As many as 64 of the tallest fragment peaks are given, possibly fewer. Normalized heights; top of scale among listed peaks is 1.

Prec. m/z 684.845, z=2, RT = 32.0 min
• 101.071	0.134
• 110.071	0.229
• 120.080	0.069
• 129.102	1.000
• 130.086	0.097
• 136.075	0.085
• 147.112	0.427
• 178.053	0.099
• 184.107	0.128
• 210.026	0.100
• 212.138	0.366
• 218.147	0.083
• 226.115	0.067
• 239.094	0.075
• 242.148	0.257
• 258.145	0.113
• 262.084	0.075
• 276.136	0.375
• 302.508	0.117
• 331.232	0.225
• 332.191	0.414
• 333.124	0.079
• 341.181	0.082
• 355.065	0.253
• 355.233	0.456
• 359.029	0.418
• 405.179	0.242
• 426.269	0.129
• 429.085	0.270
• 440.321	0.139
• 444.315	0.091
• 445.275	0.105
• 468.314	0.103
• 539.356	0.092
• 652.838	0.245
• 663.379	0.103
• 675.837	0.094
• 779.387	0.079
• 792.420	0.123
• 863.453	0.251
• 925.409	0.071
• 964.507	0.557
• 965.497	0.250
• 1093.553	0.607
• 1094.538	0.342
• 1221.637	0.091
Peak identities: 101.071 Imm-Q | 120.080 Imm-F | 129.102 y1-H2O | 130.086 y1-NH3 | 147.112 y1 | 212.138 b2-CH4SO | 258.145 y2-NH3 | 276.136 b2 | 332.191 y3 | 341.181 b3-CH4SO | 405.179 b3 | 445.275 y4 | 663.379 y6 | 675.837 precursor-H2O++ | 792.420 y7 | 863.453 y8 | 964.507 y9 | 1093.553 y10 | 1221.637 y11
Top candidate: M[Oxidation]KETAEAFLGQK (secure, 99%)
Molecular formula: C59H97N15O20S | Share of listed intensity explained: 54%

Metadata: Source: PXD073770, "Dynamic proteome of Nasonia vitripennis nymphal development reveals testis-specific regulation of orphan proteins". This sample is of Nasonia vitripennis origin. The digesting enzyme was trypsin. Run on Q Exactive HF.